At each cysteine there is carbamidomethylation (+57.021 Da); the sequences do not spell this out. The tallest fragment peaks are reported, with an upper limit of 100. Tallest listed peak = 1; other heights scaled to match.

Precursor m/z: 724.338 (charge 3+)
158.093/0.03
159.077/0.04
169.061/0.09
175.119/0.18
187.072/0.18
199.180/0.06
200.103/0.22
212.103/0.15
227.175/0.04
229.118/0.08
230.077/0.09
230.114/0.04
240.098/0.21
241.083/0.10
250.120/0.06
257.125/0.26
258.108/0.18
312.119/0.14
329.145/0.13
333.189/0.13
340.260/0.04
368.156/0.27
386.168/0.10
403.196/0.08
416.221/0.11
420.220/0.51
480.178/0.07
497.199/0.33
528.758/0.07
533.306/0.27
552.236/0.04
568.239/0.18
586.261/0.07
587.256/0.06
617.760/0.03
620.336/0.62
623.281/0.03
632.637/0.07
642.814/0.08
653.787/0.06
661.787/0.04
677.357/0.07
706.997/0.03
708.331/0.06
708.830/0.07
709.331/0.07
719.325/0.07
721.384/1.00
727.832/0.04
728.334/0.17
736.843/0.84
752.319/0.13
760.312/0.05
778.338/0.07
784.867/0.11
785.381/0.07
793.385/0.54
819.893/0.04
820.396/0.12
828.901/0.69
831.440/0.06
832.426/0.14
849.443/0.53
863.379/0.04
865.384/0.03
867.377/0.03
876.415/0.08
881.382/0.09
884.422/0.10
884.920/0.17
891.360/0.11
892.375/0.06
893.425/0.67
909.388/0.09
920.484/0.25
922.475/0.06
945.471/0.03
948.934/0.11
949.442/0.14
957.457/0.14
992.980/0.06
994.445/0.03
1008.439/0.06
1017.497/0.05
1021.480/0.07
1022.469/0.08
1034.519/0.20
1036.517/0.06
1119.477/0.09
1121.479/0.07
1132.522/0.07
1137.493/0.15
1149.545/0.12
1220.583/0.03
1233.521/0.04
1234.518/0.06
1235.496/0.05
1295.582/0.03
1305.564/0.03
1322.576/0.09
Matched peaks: y1 = 175.119; y3 = 333.189; y4 = 420.220; y5 = 533.306; y6 = 620.336; y7 = 721.384; y8 = 849.443; y9 = 920.484; y10 = 1034.519; y11++ = 586.261; y12++ = 642.814; y13++ = 708.331; y14++ = 736.843; y15++ = 793.385; y16++ = 828.901; y17++ = 893.425; y18++ = 957.457; y19++ = 992.980; y20++ = 1021.480; b2 = 187.072; b3 = 258.108; b4 = 386.168; b11 = 1137.493; b13 = 1322.576; y1-NH3 = 158.093; y4-NH3 = 403.196; y8-H2O = 831.440; y8-NH3 = 832.426; y8-H2O++ = 416.221; y10-NH3 = 1017.497; y14-H2O++ = 727.832; y14-NH3++ = 728.334; y15-NH3++ = 784.867; y16-H2O++ = 819.893; y16-NH3++ = 820.396; y17-H2O++ = 884.422; y17-NH3++ = 884.920; y18-NH3++ = 948.934; b2-H2O = 169.061; b3-H2O = 240.098; b4-H2O = 368.156; b5-H2O = 497.199; b6-H2O = 568.239; b11-H2O = 1119.477; b12-H2O = 1233.521; b12-NH3 = 1234.518; a2 = 159.077; a3 = 230.114; AQ internal = 200.103; GAQ internal = 257.125; AQE internal = 329.145; y13++ isotope = 708.830; y13++ 2nd isotope = 709.331; y18-NH3++ isotope = 949.442
Top hit: EGAQEALGMLDNAQTSISGTR, carrying a sodium ion in place of a proton (+21.982 Da) at an undetermined site
How sure: probable, 90%
Other possibilities: n/a
Protein: Flagellin (fliC5, Q6H8R3)
Location: 185-205

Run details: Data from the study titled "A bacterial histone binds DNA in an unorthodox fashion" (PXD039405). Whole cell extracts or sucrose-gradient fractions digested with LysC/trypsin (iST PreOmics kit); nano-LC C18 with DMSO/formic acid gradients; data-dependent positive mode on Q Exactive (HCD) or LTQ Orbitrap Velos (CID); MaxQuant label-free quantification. Recorded for this sample: organism: Bdellovibrio bacteriovorus; material: cells; extract: whole cell extract; method: Q Exactive, HCD, 120 min gradient. The peptides come from proteins digested with trypsin. Fragmented using HCD.